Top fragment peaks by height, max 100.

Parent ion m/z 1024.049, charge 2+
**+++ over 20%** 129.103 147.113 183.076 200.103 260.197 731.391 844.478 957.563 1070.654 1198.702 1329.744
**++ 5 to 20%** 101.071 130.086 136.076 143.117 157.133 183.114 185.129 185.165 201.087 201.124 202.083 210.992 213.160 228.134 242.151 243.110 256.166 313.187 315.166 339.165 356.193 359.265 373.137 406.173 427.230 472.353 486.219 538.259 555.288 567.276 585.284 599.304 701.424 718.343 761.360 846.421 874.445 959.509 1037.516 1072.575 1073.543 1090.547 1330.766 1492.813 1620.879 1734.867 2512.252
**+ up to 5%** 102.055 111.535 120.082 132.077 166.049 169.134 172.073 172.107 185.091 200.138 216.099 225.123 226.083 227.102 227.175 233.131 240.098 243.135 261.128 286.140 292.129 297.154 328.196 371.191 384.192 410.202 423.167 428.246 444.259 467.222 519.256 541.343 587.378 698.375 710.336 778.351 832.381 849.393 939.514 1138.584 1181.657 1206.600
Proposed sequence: AQLNQYMQLIE(+14.02)NDIVLK
Estimated confidence: fairly confident
Mods: methylation on E11 | Protein match: NADH dehydrogenase (ahpF, P42974) | Protein positions: 9-25 | Taxon: Bacillus subtilis
Assignments:
  200.10 b2
  844.48 y7
  1329.74 y11
  957.56 y8
  147.11 y1
  1070.65 y9
  1198.70 y10
  183.08 b2-NH3
  129.10 y1-H2O
  260.20 y2
  359.27 y3
  243.11 internal NQ
  1492.81 y12
  136.08 imm(Y)
  313.19 b3
  356.19 internal QLN
  538.26 b5-NH3
  228.13 internal LN
  130.09 y1-NH3
  427.23 b4
  101.07 imm(Q)
  555.29 b5
  406.17 internal NQY
  242.15 internal QL
  373.14 internal E(+14.02)ND
  486.22 internal IE(+14.02)ND
  701.42 y6
  185.17 internal IV-CO
  472.35 y4
  213.16 internal IV
  1620.88 y13
  587.38 y5
  227.18 internal LI
  200.14 internal LN-CO
  292.13 internal QY
  172.11 a2
  410.20 b4-NH3
  519.26 internal LNQY
  849.39 b7
  371.19 internal IE(+14.02)N
  423.17 internal QYM

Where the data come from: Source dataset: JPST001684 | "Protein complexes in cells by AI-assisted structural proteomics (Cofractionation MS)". The material is from Bacillus subtilis subsp. subtilis str. 168. Digestion: trypsin. Tandem mass spectra were obtained on Q Exactive.